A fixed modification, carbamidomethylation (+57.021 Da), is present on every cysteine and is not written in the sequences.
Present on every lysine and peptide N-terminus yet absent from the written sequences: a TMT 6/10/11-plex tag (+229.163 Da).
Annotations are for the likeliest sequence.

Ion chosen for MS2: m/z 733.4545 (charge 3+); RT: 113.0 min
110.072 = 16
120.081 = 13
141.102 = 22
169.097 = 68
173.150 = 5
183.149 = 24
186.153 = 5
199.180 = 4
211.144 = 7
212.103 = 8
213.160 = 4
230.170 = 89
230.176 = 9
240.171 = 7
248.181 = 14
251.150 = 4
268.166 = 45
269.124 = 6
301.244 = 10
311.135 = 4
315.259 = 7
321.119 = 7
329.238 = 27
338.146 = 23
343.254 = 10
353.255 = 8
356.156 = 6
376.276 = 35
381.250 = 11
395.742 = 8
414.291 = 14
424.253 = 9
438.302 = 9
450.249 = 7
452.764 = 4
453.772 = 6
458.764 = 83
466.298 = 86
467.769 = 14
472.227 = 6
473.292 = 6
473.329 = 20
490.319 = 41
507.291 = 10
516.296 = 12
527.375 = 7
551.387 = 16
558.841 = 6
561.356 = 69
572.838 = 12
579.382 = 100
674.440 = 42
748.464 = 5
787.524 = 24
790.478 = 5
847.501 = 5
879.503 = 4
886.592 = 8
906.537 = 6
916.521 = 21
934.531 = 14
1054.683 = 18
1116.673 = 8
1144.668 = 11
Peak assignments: 376.276 is y1; 490.319 is y2; 561.356 is y3; 674.440 is y4; 787.524 is y5; 886.592 is y6; 1054.683 is y8; 329.238 is b1; 466.298 is b2; 579.382 is b3; 790.478 is b5; 395.742 is b5++; 847.501 is b6; 424.253 is b6++; 934.531 is b7; 467.769 is b7++; 516.296 is b8++; 1144.668 is b9; 572.838 is b9++; 473.292 is y2-NH3; 916.521 is b7-H2O; 458.764 is b7-H2O++; 507.291 is b8-H2O++; 301.244 is a1; 438.302 is a2; 551.387 is a3; 906.537 is a7; 1116.673 is a9; 141.102 is internal-PA-CO; 169.097 is internal-PA; 183.149 is internal-LP-CO; 211.144 is internal-LP; 212.103 is internal-PN; 213.160 is internal-VL; 251.150 is internal-HL; 268.166 is internal-PAV; 269.124 is internal-PNG; 356.156 is internal-PNGS; 381.250 is internal-IPAV; 110.072 is imm. H; 230.170 is intact tag
Call: VHLPNGSPIPAVLLANK
Chance of being right: 0.99
Other possibilities: none close
Mods: only the fixed ones
Elemental formula: C96[13C]8H174N24[15N]2O25
Explained intensity: 84%
Protein match: Ras-related protein Rab-32 (RAB32, Q13637)
Protein positions: 128-144
Organism: Homo sapiens
Precursor neutral mass: 2197.342 Da
Order not fixed by the main ion series: P4-N5, P10-A11

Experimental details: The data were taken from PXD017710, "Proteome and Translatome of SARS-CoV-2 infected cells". Organism(s): Homo sapiens. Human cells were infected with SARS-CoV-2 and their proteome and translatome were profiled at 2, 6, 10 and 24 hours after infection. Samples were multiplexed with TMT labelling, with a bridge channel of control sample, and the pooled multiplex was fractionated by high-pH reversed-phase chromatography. Recorded for this sample: run type: fraction series; material: cells; fraction: 8. Peptides were produced with trypsin as the protease. Spectra were recorded on Q Exactive HF using HCD fragmentation.